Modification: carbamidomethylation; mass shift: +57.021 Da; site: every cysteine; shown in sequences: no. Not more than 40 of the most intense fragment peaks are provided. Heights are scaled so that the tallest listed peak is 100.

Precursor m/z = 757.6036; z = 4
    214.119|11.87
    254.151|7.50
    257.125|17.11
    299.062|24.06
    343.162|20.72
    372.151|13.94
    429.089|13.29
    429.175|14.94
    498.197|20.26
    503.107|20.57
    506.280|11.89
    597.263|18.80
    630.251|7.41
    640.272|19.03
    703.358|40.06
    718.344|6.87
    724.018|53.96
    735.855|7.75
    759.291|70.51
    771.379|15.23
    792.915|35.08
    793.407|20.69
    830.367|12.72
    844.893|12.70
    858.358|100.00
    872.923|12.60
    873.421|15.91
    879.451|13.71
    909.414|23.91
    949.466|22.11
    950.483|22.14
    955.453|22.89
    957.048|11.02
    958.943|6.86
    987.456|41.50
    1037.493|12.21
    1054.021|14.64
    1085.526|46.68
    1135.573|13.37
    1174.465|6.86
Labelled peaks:
m/z 506.28: y8²⁺
m/z 735.86: y12²⁺
m/z 771.38: y13²⁺ +A
m/z 844.89: y14²⁺ +M(ox)
m/z 909.41: y15²⁺ +E
m/z 958.94: y16²⁺ +V
m/z 987.46: y17²⁺ +G
m/z 1085.53: y19²⁺ +PV
m/z 724.02: y19³⁺
m/z 630.25: b5
m/z 759.29: b6 +E
m/z 858.36: b7 +V
m/z 498.20: b4-NH3
m/z 830.37: a7
m/z 254.15: internal PVG
Candidates, best first:
* RNEDDEVPVGVEM(ox)AENTDNPLRCPVR (90%)
Calculated mass: 3026.3822 Da
Matched intensity: 50%
Taxon: Homo sapiens
Measured neutral mass: 3026.385 Da

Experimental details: Organism: Homo sapiens. Sample details: strain: U2OS; treatment: hydroxyurea; time: 2 h; extract: His10-SUMO-2 conjugate purification (denaturing). Enzymatic digestion was performed using trypsin. Precursor fragmentation: HCD.